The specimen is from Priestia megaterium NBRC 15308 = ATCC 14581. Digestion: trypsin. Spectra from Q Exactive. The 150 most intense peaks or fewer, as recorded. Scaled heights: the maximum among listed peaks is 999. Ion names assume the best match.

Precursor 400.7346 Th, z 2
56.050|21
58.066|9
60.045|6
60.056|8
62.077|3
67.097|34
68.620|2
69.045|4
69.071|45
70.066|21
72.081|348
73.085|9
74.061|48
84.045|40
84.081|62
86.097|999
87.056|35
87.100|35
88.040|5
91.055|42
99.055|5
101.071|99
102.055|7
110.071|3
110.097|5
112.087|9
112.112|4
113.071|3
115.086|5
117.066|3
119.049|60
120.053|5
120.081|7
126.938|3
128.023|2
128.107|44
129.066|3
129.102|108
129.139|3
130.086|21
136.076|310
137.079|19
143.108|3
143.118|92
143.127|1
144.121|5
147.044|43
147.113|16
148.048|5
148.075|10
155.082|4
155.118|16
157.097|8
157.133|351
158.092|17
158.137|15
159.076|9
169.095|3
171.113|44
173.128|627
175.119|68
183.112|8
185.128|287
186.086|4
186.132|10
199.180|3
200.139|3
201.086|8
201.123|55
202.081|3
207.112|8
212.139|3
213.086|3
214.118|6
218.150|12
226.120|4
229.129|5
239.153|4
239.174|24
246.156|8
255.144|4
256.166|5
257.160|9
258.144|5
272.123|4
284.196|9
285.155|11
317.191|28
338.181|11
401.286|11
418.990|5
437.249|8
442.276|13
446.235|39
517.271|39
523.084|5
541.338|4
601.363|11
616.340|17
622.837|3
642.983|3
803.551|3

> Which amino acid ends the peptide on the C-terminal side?
Arginine [R].

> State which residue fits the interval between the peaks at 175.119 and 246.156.
They sit 71.037 apart, and that matches alanine (A) (residue mass 71.037).

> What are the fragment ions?
175.119 (y(1)), 246.156 (y(2)), 317.191 (y(3)), 446.235 (y(4)), 517.271 (y(5)), 616.340 (y(6)), 185.128 (b(2)), 284.196 (b(3)), 158.092 (y(1)-NH3), 229.129 (y(2)-NH3), 157.133 (a(2)), 143.118 (AV-CO internal), 171.113 (AV internal), 201.086 (AE internal), 272.123 (AEA internal), 72.081 (imm. V), 84.045 (imm. E-H2O), 86.097 (imm. L/I), 102.055 (imm. E), 112.087 (imm. R-NH3), 73.085 (imm. V M+1), 87.100 (imm. L/I M+1), 144.121 (AV-CO internal M+1), 158.137 (a(2) M+1), 186.132 (b(2) M+1)

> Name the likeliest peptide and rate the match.
#1 IAVAEAAR (prob. 99%)

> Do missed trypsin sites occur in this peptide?
Zero missed sites.

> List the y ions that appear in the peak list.
y1, y2, y3, y4, y5 and y6.